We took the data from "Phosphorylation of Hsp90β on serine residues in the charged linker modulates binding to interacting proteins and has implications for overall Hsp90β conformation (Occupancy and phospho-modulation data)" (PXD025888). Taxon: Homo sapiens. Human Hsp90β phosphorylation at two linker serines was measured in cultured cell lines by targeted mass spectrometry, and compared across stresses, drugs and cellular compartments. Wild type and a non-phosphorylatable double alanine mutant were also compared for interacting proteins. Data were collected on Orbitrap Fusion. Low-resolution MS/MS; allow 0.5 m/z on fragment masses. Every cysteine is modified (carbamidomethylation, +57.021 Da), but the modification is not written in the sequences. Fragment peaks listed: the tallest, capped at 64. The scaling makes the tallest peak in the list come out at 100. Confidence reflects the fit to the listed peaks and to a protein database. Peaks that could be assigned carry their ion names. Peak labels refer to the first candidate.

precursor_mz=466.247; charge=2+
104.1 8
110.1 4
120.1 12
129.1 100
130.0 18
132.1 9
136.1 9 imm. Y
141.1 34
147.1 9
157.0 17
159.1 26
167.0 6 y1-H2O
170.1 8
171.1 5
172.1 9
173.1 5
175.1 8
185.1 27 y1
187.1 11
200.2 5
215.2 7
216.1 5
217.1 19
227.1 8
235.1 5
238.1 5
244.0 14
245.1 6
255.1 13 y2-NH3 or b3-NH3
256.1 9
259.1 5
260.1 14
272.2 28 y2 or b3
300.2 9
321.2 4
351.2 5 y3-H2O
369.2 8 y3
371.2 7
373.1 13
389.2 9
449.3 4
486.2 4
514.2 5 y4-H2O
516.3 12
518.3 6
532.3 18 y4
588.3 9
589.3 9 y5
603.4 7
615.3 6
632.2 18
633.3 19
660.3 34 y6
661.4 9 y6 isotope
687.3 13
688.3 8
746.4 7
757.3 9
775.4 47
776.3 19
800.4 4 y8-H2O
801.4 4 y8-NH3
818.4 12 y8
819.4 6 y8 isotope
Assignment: ISAAGYPSR(+10), 0.98
Modifications: a heavy SILAC label on R9 | Explained intensity: 24% | Measured neutral mass: 930.479 Da | Residues whose order the peaks leave open: S2-A3, P7-S8